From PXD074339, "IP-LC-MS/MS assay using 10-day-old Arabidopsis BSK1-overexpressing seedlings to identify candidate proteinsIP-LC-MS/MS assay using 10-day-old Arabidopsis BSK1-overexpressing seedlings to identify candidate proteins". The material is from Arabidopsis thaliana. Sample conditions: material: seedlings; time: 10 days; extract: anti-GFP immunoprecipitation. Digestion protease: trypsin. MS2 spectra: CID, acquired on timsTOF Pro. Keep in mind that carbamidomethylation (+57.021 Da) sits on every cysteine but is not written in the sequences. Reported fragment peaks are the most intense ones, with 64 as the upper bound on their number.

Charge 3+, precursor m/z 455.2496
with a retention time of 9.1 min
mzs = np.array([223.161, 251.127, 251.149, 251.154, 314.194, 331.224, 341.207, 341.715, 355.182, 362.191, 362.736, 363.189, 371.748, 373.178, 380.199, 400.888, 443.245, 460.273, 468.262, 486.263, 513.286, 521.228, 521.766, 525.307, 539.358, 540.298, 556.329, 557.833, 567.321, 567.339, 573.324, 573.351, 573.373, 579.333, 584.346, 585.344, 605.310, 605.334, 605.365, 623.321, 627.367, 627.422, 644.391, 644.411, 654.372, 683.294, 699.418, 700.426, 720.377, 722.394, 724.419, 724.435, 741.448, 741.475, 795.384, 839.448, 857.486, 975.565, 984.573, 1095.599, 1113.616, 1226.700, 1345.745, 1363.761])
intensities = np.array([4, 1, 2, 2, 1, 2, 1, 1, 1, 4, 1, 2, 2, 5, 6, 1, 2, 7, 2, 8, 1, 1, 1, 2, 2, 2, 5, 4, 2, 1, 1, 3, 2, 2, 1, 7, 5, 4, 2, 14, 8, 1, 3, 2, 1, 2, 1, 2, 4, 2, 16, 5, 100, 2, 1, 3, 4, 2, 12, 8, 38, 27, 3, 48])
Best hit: HIEKDPALERR
Certainty: 0.90
Modified residues: none
Calculated mass: 1362.7368 Da
Error: -7.2 ppm
Matched intensity: 82%
Bond coverage: 8 of 10
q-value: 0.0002
Precursor neutral mass: 1362.727 Da
Residues whose order the peaks leave open: K4-D5
Annotated peaks: 223.161 a2 | 251.154 b2 | 314.194 y2-17 | 331.224 y2 | 362.191 b3-18 | 373.178 internal-EKD | 380.199 b3 | 443.245 y3-17 | 460.273 y3 | 486.263 internal-IEKD | 556.329 y4-17 | 573.351 y4 | 605.310 b5-18 | 605.334 y10-17^2 | 623.321 b5 | 627.367 y5-17 | 644.391 y5 | 720.377 b6 | 724.419 y6-17 | 741.448 y6 | 839.448 y7-17 | 984.573 y8 | 1095.599 y9-18 | 1113.616 y9 | 1226.700 y10 | 1363.761 prec